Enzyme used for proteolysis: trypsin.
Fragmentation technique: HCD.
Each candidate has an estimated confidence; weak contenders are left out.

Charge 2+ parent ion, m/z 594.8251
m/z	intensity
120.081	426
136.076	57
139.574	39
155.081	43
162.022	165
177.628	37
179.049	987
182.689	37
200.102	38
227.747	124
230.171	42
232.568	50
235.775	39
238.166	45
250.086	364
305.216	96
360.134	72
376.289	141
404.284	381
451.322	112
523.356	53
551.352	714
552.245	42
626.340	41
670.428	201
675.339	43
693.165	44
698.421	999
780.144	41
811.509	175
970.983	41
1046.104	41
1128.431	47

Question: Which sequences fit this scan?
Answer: (tmtpro)-VFFIQAC(cam)
Certainty: 99%

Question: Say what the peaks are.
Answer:
ion	m/z
y1	179.049
y2	250.086
b1	404.284
b2	551.352
b3	698.421
b4	811.509
y3-H2O	360.134
a1	376.289
a2	523.356
a3	670.428
internal QA	200.102
imm. F	120.081
whole tag	305.216